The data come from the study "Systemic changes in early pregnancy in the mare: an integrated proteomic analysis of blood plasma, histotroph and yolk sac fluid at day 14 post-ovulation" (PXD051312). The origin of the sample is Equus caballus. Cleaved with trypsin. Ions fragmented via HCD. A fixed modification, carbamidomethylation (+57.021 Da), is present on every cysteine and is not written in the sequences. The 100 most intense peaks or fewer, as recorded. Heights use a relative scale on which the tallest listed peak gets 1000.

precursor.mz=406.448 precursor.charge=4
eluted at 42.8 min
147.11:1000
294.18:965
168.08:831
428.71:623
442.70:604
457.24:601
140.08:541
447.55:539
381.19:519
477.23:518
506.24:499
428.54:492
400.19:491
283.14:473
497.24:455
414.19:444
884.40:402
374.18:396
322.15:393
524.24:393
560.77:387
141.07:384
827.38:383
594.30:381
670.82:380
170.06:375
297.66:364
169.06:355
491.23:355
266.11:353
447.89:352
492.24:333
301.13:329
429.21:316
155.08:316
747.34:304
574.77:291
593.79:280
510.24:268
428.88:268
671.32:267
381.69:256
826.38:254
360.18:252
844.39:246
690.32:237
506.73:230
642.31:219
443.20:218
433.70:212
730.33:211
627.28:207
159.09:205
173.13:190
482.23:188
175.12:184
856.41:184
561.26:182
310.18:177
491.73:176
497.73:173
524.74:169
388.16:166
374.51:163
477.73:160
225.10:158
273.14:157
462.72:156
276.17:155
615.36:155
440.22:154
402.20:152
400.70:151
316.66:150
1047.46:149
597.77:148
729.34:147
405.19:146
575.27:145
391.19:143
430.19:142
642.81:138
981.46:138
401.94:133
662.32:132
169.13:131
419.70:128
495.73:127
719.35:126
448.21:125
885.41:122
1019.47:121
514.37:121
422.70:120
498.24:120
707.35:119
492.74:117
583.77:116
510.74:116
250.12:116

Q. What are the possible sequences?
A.
* QGPGPARDYSHYFK: high

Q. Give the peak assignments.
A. 147.11 = y1+ | 155.08 = int(GP) | 168.08 = b2-H2O+ | 169.06 = b2-NH3+ | 225.10 = int(SH) | 266.11 = b3-NH3+ | 273.14 = int(HY-CO) | 276.17 = y2-H2O+ | 283.14 = b3+ | 294.18 = y2+ | 297.66 = y4++ | 301.13 = int(HY) | 322.15 = b4-H2O+ | 360.18 = y12++++ | 381.19 = b8-H2O++ | 381.69 = b8-H2O++ iso1 | 388.16 = int(YSH) | 401.94 = precursor-H2O++++ | 402.20 = precursor-NH3++++ | 414.19 = y6-NH3++ | 422.70 = y6++ | 428.54 = y10+++ | 428.88 = y10+++ iso1 | 429.21 = y10+++ iso2 | 440.22 = y3-NH3+ | 447.55 = y11+++ | 447.89 = y11+++ iso1 | 457.24 = y3+ | 462.72 = b9-H2O++ | 491.23 = b6-NH3+ | 506.24 = b10-H2O++ | 506.73 = b10-H2O++ iso1 | 574.77 = b11-H2O++ | 575.27 = b11-H2O++ iso1 | 583.77 = b11++ | 593.79 = y9++ | 594.30 = int(PGPARD) | 642.31 = y10++ | 642.81 = y10++ iso1 | 662.32 = y11-NH3++ | 670.82 = y11++ | 671.32 = y11++ iso1 | 690.32 = int(PARDYS) | 719.35 = y12++ | 730.33 = b13-NH3++ | 844.39 = y6+